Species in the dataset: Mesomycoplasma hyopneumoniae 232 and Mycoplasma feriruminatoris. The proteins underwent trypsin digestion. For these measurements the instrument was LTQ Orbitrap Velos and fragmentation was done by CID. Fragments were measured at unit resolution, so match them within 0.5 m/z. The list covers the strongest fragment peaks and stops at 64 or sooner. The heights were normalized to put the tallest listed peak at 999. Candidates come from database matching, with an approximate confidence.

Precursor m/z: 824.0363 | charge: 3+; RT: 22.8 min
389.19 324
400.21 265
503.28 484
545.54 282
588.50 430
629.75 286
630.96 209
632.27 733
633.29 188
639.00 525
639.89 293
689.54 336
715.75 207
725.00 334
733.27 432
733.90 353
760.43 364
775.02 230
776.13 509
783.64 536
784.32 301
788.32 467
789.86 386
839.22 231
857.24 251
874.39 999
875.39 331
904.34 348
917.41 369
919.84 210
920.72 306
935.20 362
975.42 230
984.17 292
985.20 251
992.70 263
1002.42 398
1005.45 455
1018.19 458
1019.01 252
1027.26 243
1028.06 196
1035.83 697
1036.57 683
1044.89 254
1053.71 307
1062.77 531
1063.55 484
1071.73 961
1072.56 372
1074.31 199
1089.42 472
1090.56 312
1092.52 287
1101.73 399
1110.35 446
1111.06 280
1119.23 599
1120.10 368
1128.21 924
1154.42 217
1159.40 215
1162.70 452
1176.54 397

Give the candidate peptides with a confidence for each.
SQLASDSSQTSTTSSQNQENNQK
Conf.: 99%

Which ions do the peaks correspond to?
m/z 389.19: y3 +NQK
m/z 503.28: y4 +N
m/z 632.27: y5 +E
m/z 760.43: y6 +Q
m/z 874.39: y7 +N
m/z 1002.42: y8 +Q
m/z 1089.42: y9 +S
m/z 1176.54: y10 +S
m/z 733.27: y13++ +STT
m/z 784.32: y14++ +T
m/z 935.20: y17++ +SSQ
m/z 992.70: y18++ +D
m/z 1035.83: y19++ +S
m/z 1071.73: y20++ +A
m/z 1128.21: y21++ +L
m/z 400.21: b4
m/z 904.34: b9
m/z 1005.45: b10 +T
m/z 1092.52: b11 +S
m/z 919.84: b18++
m/z 1162.70: b22++
m/z 1159.40: y10-NH3
m/z 775.02: y14-H2O++
m/z 975.42: b19-H2O++
m/z 633.29: y5 isotope
m/z 875.39: y7 isotope
m/z 1090.56: y9 isotope

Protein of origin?
P95 outer membrane protein (P95, Q601C2, Mesomycoplasma hyopneumoniae), residues 1091 to 1113.

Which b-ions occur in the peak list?
b4, b9, b10, b11, b18 and b22.

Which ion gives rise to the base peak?
The identity of the m/z 874.39 peak is y7: the last 7 residues (NQENNQK), charge 1+.